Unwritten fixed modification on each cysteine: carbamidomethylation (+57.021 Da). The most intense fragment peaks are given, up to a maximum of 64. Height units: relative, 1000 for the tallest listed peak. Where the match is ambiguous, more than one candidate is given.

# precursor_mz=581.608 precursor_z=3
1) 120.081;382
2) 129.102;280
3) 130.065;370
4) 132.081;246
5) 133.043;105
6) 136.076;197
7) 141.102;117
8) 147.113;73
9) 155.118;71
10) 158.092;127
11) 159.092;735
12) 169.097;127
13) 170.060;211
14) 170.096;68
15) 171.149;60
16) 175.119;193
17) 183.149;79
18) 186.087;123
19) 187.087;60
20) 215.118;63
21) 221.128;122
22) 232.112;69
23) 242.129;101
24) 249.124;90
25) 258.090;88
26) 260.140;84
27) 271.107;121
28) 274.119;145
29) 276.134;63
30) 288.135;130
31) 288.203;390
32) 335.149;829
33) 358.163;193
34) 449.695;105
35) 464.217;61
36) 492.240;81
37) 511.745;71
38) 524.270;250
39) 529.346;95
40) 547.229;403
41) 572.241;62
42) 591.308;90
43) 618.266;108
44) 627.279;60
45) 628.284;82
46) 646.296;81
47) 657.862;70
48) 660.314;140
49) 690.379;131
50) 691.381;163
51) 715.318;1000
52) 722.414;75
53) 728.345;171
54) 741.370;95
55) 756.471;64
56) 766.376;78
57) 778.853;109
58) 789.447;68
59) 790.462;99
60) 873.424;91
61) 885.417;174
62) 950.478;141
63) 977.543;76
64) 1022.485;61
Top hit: WTFQASHGLPAPDCR
Confidence: very high
Also possible: none in contention
PTMs: only the fixed ones; Elemental formula: C77H111N23O22S; Matched intensity: 54%; Neutral mass: 1741.802 Da; Residues the ladder does not order: W1-T2, F3-S6, G8-L9, P12-D13
Peak assignments: 175.119 is y1; 335.149 is y2; 547.229 is y4; 274.119 is y4++; 618.266 is y5; 715.318 is y6; 358.163 is y6++; 885.417 is y8; 1022.485 is y9; 511.745 is y9++; 728.345 is y13++; 288.135 is b2; 158.092 is y1-NH3; 646.296 is y12-NH3++; 449.695 is b8-NH3++; 260.140 is a2; 141.102 is int. PA-CO; 169.097 is int. PA; 221.128 is int. TF-CO; 249.124 is int. TF; 276.134 is int. FQ; 120.081 is imm. F; 133.043 is imm. C(cam); 159.092 is imm. W

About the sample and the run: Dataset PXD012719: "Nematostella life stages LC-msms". The sample is from Nematostella vectensis. The protease used was trypsin. Instrument: Q Exactive (fragmentation by HCD).